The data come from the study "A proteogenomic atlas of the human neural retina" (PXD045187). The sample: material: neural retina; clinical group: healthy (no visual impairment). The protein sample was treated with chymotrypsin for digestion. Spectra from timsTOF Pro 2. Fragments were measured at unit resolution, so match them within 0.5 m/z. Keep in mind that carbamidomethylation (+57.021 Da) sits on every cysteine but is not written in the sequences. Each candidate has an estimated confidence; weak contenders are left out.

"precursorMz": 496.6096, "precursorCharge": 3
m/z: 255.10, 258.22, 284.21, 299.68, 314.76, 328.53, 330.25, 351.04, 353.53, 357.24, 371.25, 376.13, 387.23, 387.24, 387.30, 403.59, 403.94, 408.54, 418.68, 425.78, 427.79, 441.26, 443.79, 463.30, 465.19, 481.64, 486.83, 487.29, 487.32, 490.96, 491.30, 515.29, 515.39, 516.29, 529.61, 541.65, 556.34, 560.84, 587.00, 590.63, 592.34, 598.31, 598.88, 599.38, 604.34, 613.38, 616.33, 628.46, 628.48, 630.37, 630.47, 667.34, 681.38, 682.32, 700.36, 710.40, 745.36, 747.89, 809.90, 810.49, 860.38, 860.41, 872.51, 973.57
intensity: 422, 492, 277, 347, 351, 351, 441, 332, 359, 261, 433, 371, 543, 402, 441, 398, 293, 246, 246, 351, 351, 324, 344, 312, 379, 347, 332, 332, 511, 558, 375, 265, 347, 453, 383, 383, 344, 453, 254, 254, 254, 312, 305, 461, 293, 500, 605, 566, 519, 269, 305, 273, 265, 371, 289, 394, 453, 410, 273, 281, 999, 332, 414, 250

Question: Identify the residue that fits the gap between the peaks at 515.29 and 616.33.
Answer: The interval measures 101.04 and matches threonine (T), residue mass 101.05.

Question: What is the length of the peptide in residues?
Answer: Number of residues: 12.

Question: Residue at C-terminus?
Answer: The residue is leucine or isoleucine (L/I).

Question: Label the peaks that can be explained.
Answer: 387.30 [y3 +RVL], 515.39 [y4 +K], 628.46 [y5 +L], 872.51 [y7 +ED], 258.22 [b2 +RT], 515.29 [b4 +EQ], 616.33 [b5 +T], 745.36 [b6 +E], 860.38 [b7 +D], 487.29 [y8(2+) or b8(2+)], 973.57 [y8 or b8], 490.96 [prec-H2O(3+)]

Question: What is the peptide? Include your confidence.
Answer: RTEQTEDLKRVL
Confidence in the match: 99%

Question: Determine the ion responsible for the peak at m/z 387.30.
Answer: Assignment for m/z 387.30: y3, i.e. the last 3 residues (RVL), charge 1+.